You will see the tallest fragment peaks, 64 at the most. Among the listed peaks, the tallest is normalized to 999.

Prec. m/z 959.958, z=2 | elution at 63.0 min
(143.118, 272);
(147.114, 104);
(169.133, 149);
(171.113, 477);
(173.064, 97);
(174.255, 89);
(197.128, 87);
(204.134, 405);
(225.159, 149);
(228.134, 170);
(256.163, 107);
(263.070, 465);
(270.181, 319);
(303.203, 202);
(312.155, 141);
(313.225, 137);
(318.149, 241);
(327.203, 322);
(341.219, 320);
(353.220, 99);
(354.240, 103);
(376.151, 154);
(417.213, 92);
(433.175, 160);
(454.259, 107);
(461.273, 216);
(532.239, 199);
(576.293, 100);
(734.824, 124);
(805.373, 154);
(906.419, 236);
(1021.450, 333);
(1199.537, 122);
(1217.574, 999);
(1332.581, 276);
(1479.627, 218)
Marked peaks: [(147.114, "y_1 +K"), (204.134, "y_2 +G"), (576.293, "y_6"), (805.373, "y_8 +ND"), (906.419, "y_9 +T"), (1021.450, "y_10 +D"), (1217.574, "y_12 +PV"), (1332.581, "y_13 +D"), (1479.627, "y_14 +M[Oxidation]"), (171.113, "b_2 +VA"), (270.181, "b_3 +V"), (327.203, "b_4 +G"), (1199.537, "y_12-H2O"), (143.118, "a_2"), (169.133, "internal PV-CO"), (197.128, "internal PV"), (228.134, "internal AVG"), (263.070, "internal M[Oxidation]D"), (312.155, "internal DPV"), (318.149, "internal GIM[Oxidation]"), (341.219, "internal AVGI"), (376.151, "internal IM[Oxidation]D"), (433.175, "internal GIM[Oxidation]D")]
Peptide call: VAVGIM[Oxidation]DPVDTNDSSPTGK
Probability correct: 0.99
Next best: none found
Elemental formula: C79H131N21O32S
Backbone bonds with an ion: 12 of 18
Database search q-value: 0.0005
Observed mass: 1917.901 Da
Stretches of unproven order: V1-A2, P8-V9, N12-D13, S14-T17

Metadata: The protease used was trypsin. Precursors were fragmented using HCD.